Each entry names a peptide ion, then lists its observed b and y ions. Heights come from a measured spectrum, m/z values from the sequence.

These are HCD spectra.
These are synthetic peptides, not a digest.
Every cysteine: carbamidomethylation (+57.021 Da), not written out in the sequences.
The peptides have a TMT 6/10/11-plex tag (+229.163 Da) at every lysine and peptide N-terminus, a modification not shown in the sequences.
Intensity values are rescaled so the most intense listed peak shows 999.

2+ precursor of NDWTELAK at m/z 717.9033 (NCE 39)
344.2131	270 <b1>
376.2757	460 <y1>
447.3128	350 <y2>
459.2401	999 <b2>
560.3969	200 <y3>
645.3194	140 <b3>
689.4395	110 <y4>
746.3671	100 <b4>
790.4872	120 <y5>
875.4097	230 <b5>
976.5665	120 <y6>
988.4937	110 <b6>
1059.5309	70 <b7>
1091.5934	30 <y7>

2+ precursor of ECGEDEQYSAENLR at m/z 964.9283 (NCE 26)
175.1190	260 <y1>
288.2030	70 <y2>
359.2128	390 <b1>
402.2459	280 <y3>
519.2435	160 <b2>
531.2885	60 <y4>
602.3256	70 <y5>
689.3577	150 <y6>
705.3075	180 <b4>
820.3345	999 <b5>
852.4210	110 <y7>
949.3770	320 <b6>
980.4796	270 <y8>
1077.4357	240 <b7>
1109.5222	879 <y9>
1224.5491	180 <y10>
1240.4989	230 <b8>
1327.5310	130 <b9>
1353.5917	40 <y11>
1410.6132	160 <y12>
1527.6107	240 <b11>
1570.6438	280 <y13>
1641.6536	60 <b12>
1754.7377	90 <b13>

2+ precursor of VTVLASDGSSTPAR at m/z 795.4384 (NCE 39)
175.1190	340 <y1>
329.2386	619 <b1>
343.2088	200 <y3>
430.2863	539 <b2>
444.2565	60 <y4>
529.3547	480 <b3>
531.2885	30 <y5>
618.3206	20 <y6>
631.3228	90 <y13^2+>
642.4388	370 <b4>
675.3420	999 <y7>
713.4759	230 <b5>
790.3690	50 <y8>
800.5079	70 <b6>
877.4010	120 <y9>
915.5349	200 <b7>
948.4381	200 <y10>
972.5563	50 <b8>
1059.5884	30 <b9>
1061.5222	180 <y11>
1146.6204	20 <b10>
1160.5906	100 <y12>
1247.6681	20 <b11>
1261.6383	270 <y13>
1415.7579	40 <b13>

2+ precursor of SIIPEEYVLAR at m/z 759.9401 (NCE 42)
175.1190	759 <y1>
246.1561	120 <y2>
317.2022	999 <b1>
359.2401	100 <y3>
430.2863	999 <b2>
458.3085	70 <y4>
543.3704	919 <b3>
621.3719	280 <y5>
750.4145	210 <y6>
769.4657	150 <b5>
879.4570	50 <y7>
898.5083	400 <b6>
976.5098	490 <y8>
1061.5717	130 <b7>
1089.5939	120 <y9>
1160.6400	30 <b8>
1202.6780	70 <y10>
1344.7612	30 <b10>